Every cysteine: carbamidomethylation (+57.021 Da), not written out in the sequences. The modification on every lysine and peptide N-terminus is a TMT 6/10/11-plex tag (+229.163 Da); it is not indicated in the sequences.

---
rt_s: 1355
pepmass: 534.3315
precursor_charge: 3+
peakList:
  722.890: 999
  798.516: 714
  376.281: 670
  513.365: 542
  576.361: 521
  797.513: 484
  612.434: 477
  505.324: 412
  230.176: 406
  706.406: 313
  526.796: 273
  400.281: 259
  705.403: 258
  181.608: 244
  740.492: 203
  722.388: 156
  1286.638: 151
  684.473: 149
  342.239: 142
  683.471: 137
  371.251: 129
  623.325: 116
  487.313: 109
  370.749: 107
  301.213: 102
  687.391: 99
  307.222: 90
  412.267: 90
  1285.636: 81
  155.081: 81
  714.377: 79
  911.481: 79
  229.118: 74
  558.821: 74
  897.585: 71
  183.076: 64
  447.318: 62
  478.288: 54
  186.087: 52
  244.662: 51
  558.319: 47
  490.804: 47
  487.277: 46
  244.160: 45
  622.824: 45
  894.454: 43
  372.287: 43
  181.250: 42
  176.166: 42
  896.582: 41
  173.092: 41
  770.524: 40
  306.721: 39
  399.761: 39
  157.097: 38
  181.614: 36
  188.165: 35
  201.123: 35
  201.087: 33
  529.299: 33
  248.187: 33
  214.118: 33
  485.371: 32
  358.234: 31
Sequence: AVLVAGGVEAEK, secure
Elemental formula: C66[13C]8H127N15[15N]2O21
Monoisotopic mass: 1599.9602 Da
Backbone bonds with an ion: 11 of 11
Taxon: Escherichia coli
Neutral mass: 1599.973 Da
Stretches of unproven order: none
Ion assignments:
- 157.097: int. GV
- 244.160: y_2-H2O++
- 301.213: b_1
- 372.287: a_2
- 376.281: y_1
- 400.281: b_2
- 485.371: a_3
- 487.313: y_2-H2O
- 505.324: y_2
- 513.365: b_3
- 576.361: y_3
- 612.434: b_4
- 683.471: b_5
- 687.391: y_4-H2O
- 705.403: y_4
- 740.492: b_6
- 797.513: b_7
- 896.582: b_8

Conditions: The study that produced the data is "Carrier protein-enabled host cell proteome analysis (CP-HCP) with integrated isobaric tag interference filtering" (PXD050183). Sample species: Escherichia coli. Recorded for this sample: strain: DH5-alpha; material: cell lysate digest; medium: LB broth. The enzyme used for digestion was trypsin. The spectra come from Orbitrap Fusion, and fragmentation was by HCD.